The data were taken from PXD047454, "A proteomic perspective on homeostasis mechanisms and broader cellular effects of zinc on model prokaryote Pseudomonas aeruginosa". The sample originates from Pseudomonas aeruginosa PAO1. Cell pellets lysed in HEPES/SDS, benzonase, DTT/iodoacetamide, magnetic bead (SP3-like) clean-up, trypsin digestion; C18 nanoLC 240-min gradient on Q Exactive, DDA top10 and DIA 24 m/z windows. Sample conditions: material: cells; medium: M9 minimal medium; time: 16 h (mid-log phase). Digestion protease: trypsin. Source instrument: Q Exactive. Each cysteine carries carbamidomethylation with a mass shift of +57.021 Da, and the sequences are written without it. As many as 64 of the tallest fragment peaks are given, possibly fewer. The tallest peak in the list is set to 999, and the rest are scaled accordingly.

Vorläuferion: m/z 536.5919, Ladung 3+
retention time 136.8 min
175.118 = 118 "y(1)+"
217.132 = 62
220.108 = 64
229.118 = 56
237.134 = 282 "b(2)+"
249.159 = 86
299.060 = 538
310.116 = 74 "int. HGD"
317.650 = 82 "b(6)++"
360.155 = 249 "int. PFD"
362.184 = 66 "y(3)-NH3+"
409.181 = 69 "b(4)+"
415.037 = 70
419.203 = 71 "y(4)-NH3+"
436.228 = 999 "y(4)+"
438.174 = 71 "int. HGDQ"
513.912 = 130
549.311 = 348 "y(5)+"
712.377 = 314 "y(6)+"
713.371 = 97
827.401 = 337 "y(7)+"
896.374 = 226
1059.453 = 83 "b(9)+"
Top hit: VHGDQPFDYIGFGR
Probability: 99%
Mods: none; Molecular formula: C74H102N20O21; Mass error: +0.6 ppm; Share of listed intensity explained: 70%; Bonds covered: 8 of 13; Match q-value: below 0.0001; Protein: Porin D (oprD, P32722); Location: 297-310; Species: Pseudomonas aeruginosa; Observed mass: 1606.754 Da; Residues the ladder does not order: V1-H2, G3-D4, Q5-P6, G11-G13